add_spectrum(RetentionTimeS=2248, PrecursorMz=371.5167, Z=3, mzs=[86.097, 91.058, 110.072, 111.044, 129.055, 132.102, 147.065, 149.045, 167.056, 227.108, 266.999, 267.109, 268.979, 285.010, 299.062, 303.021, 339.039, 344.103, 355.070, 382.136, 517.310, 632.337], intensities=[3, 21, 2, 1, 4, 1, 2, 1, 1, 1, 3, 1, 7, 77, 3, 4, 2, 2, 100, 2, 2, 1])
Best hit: HEDVDGRTAL (highly likely, 90%)
Mods: none
Molecular formula: C45H73N15O18
Theoretical neutral mass: 1111.5258 Da
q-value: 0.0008
Protein: Ankyrin repeat domain-containing protein 50 (ANKRD50, Q9ULJ7)
Location: 705-714
Protein's organism: Homo sapiens
Precursor neutral mass: 1111.528 Da
Order not fixed by the main ion series: H1-E2, G6-A9
Interpreted peaks:
immonium L/I	86.097
b3	382.136
immonium H	110.072
y5	517.310
y1	132.102
y6	632.337
b2	267.109

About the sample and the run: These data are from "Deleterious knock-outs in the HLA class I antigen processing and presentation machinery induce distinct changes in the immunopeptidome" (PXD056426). The sample was obtained from Homo sapiens. The sample: strain: HAP1; material: cultured cells; extract: HLA class I immunopeptides (W6/32 immunoprecipitation). The peptides under study were measured in the absence of a protease digestion step. Mass spectrometer Q Exactive HF, fragmentation HCD.